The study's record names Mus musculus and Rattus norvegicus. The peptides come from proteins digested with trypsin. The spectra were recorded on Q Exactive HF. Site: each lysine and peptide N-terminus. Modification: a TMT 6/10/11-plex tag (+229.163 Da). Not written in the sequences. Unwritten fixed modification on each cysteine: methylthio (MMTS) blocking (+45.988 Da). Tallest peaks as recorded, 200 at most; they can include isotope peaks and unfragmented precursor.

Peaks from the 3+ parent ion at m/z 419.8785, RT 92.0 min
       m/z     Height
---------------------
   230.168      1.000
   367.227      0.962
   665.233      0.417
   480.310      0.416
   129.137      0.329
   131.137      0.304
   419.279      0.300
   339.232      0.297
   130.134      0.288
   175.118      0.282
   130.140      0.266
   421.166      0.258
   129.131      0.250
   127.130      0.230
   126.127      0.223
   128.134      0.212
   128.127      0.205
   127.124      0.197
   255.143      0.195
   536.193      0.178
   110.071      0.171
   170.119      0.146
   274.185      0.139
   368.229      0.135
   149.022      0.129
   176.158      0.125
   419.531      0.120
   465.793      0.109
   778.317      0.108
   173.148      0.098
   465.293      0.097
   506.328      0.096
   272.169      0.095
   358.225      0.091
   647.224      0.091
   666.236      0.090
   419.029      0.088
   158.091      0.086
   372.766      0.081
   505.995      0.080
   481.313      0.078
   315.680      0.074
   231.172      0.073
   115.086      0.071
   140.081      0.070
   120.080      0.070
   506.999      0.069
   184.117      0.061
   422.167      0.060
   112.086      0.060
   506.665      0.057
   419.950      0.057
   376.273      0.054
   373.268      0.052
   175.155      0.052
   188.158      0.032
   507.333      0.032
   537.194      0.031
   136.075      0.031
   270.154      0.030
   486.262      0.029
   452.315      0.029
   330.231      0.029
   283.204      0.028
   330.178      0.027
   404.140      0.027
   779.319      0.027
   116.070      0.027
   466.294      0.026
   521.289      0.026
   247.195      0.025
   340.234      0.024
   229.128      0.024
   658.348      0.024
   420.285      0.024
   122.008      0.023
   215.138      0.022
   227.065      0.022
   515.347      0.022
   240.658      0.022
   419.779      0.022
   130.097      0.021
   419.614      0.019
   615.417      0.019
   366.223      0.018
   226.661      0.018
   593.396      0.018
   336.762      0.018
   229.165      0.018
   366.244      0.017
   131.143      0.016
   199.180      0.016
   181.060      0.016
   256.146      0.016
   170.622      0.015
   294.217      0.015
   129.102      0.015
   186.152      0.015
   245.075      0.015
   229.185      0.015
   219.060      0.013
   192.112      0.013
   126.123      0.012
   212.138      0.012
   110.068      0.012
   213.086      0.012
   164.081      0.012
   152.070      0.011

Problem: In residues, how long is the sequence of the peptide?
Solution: Residues: 8.

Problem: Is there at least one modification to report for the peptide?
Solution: No, there is none to report.

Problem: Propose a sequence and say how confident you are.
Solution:
  HIIEDCPR (99%)

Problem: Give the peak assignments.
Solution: 230.168 intact tag | 367.227 b1 | 665.233 y5 | 480.310 b2 | 129.137 reporter | 131.137 reporter | 339.232 a1 | 130.134 reporter | 175.118 y1 | 130.140 reporter | 129.131 reporter | 127.130 reporter | 126.127 reporter | 128.134 reporter | 128.127 reporter | 127.124 reporter | 255.143 y2-NH3 | 536.193 y4 | 110.071 imm H | 368.229 b1 M+1 | 778.317 y6 | 272.169 y2 | 647.224 y5-H2O | 666.236 y5 M+1 | 158.091 y1-NH3 | 481.313 b2 M+1 | 231.172 intact tag M+1 | 184.117 b1++ | 112.086 imm R-NH3 | 537.194 y4 M+1 | 452.315 a2 | 404.140 y3-NH3 | 779.319 y6 M+1 | 340.234 a1 M+1 | 227.065 internal ED-H2O | 240.658 b2++ | 593.396 b3 | 131.143 reporter | 256.146 y2-NH3 M+1 | 245.075 internal ED | 126.123 reporter

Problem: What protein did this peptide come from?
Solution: TNF receptor-associated factor 6 (Traf6, P70196, Mus musculus), residues 177 to 184; the same sequence is also encoded elsewhere (other genes: 1).

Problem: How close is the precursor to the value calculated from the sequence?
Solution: The theoretical value, m/z 419.8809, yields a relative error of -5.7 ppm.